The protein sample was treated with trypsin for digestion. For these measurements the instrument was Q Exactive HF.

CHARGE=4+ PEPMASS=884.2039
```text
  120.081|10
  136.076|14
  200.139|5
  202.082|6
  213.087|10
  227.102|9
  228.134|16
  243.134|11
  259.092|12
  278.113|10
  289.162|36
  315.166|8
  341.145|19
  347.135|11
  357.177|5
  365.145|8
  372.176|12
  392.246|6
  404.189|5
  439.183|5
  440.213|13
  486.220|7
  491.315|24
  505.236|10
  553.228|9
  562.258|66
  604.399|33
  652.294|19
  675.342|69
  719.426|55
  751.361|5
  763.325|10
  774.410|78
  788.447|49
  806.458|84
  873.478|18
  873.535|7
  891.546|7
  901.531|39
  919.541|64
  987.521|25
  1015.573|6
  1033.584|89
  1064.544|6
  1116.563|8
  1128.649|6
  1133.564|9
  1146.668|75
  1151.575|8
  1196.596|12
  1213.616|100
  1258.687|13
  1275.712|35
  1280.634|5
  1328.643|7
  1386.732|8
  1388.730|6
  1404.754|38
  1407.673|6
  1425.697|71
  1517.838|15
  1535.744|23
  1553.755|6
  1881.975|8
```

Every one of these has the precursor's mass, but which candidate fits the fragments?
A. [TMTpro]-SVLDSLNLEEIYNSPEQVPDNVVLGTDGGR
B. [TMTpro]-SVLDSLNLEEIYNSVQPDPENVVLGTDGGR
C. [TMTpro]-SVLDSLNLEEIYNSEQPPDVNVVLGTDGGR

(B)
The counts of b and y ions that match are 20 for A, 25 for B and 20 for C.

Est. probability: 99%
Matched peaks:
m/z 136.076: immonium Y
m/z 200.139: LN-CO internal
m/z 202.082: NS internal
m/z 213.087: PD internal
m/z 227.102: PE internal
m/z 228.134: LN internal
m/z 243.134: LE internal
m/z 259.092: EE internal
m/z 278.113: YN internal
m/z 289.162: y3
m/z 315.166: SLN internal
m/z 341.145: QPD internal
m/z 347.135: YNS-H2O internal
m/z 357.177: NLE internal
m/z 365.145: YNS internal
m/z 372.176: LEE internal
m/z 392.246: b1
m/z 404.189: y4
m/z 439.183: PDPE internal
m/z 440.213: VQPD internal
m/z 486.220: NLEE internal
m/z 491.315: b2
m/z 505.236: y5
m/z 553.228: PDPEN internal
m/z 562.258: y6
m/z 604.399: b3
m/z 652.294: PDPENV internal
m/z 675.342: y7
m/z 719.426: b4
m/z 774.410: y8
m/z 788.447: b5-H2O
m/z 806.458: b5
m/z 873.478: y9
m/z 891.546: a6
m/z 901.531: b6-H2O
m/z 919.541: b6
m/z 987.521: y10
m/z 1015.573: b7-H2O
m/z 1033.584: b7
m/z 1116.563: y11
m/z 1128.649: b8-H2O
m/z 1146.668: b8
m/z 1196.596: y12-NH3
m/z 1213.616: y12
m/z 1258.687: b9-NH3
m/z 1275.712: b9
m/z 1328.643: y13
m/z 1386.732: b10-H2O
m/z 1404.754: b10
m/z 1407.673: y14-H2O
m/z 1425.697: y14
m/z 1517.838: b11
m/z 1535.744: y15-H2O
m/z 1553.755: y15
m/z 1881.975: b14